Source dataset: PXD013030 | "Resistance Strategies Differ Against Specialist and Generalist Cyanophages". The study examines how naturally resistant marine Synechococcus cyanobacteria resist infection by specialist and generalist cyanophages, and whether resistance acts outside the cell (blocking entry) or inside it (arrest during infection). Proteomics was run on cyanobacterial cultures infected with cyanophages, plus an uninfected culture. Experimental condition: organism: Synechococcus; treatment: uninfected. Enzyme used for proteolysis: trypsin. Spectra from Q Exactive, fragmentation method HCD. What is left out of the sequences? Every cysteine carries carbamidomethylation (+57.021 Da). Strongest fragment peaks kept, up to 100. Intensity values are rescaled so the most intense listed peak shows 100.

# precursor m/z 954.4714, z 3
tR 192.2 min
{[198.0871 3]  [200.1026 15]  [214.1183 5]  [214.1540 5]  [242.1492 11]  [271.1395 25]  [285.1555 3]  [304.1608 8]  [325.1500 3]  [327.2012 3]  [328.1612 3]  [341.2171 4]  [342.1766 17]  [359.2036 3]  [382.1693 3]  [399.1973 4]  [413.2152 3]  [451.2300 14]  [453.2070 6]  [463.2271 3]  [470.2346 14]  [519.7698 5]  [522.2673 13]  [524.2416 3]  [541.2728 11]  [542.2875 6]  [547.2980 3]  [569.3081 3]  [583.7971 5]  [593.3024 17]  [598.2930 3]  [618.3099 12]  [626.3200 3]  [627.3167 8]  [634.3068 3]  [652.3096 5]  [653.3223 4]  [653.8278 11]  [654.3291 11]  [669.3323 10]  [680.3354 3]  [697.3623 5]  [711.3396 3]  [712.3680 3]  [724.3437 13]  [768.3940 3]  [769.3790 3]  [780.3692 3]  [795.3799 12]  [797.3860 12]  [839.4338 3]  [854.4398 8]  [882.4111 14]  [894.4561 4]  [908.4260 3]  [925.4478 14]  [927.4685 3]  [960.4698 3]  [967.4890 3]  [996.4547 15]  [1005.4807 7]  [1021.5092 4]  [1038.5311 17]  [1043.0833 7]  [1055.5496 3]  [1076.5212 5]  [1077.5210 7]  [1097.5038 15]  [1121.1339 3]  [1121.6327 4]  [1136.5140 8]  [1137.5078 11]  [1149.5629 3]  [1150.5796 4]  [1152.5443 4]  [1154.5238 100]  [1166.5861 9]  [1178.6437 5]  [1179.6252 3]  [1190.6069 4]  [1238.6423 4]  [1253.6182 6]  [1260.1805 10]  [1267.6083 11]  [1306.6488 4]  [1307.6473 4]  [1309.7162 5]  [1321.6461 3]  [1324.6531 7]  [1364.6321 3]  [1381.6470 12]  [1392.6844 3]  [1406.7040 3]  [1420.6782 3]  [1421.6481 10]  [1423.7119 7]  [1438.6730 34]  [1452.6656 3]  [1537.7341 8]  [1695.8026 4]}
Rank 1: AQAAQAQQQLQSAVGNIGTNSAMAAFER
Conf.: 99%
Alternatives: -
Elemental formula: C118H193N39O42S; Calculated monoisotopic mass: 2860.3886 Da; Explained intensity: 71%; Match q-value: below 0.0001; Measured neutral mass: 2860.392 Da
Fragment ions:
200.1026 → b2
214.1540 → int QL-CO
242.1492 → int QL
271.1395 → b3
285.1555 → int GNI
304.1608 → y2
325.1500 → b4-NH3
328.1612 → int QAQ
342.1766 → b4
399.1973 → int QAAQ
451.2300 → y3
453.2070 → b5-NH3
470.2346 → b5
522.2673 → y4
524.2416 → b6-NH3
541.2728 → b6
593.3024 → y5
634.3068 → y12^2
652.3096 → b7-NH3
669.3323 → b7
724.3437 → y6
769.3790 → y15^2
780.3692 → b8-NH3
795.3799 → y7
797.3860 → b8
882.4111 → y8
908.4260 → b9-NH3
925.4478 → b9
960.4698 → y19-NH3^2
996.4547 → y9
1021.5092 → b10-NH3
1038.5311 → b10
1097.5038 → y10
1136.5140 → y11-H2O
1137.5078 → y11-H2O M+1
1149.5629 → b11-NH3
1152.5443 → y22-NH3^2
1154.5238 → y11
1166.5861 → b11
1253.6182 → b12
1267.6083 → y12
1306.6488 → b13-H2O
1307.6473 → b13-H2O M+1
1324.6531 → b13
1364.6321 → y13-NH3
1381.6470 → y13
1406.7040 → b14-NH3
1421.6481 → y14-NH3
1438.6730 → y14
1537.7341 → y15
1695.8026 → y17